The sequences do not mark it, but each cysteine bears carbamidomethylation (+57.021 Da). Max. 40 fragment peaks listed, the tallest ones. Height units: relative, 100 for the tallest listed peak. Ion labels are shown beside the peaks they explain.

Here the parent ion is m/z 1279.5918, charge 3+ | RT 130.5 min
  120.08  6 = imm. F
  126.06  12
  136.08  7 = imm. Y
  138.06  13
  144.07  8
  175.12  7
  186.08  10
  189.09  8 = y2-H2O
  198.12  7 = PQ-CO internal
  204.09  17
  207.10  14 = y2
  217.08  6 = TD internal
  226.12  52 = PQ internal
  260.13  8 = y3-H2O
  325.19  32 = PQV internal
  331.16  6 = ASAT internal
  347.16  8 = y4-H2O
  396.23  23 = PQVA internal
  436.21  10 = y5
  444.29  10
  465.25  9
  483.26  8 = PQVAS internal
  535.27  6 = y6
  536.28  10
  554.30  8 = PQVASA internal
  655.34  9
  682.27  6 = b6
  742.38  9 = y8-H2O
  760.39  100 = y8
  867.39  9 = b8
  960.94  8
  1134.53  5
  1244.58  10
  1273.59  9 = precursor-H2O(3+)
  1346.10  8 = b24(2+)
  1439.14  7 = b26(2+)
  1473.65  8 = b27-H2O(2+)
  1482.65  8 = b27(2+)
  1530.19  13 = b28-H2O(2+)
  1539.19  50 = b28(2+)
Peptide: SYTNTDGKPETITYFADETGYHAQGESIPQVASATS (confidence 90%)
Modified residues: none
Chemical formula: C166H246N42O63
Intensity explained: 77%
Bonds covered: 9 of 35
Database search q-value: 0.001
Measured neutral mass: 3835.754 Da
Cleavage: one end was not made by the enzyme
Order not fixed by the main ion series: S1-D6, G7-K8, P9-Q24, G25-E26, P29-Q30, A32-A34, T35-S36

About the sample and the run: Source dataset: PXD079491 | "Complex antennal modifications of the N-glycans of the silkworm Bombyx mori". Sample from Bombyx mori. The sample: extract: HILIC glycopeptide enrichment, trypsin in-solution digest. The enzyme used for digestion was trypsin. Fragmentation was carried out by HCD, with Q Exactive HF as the instrument.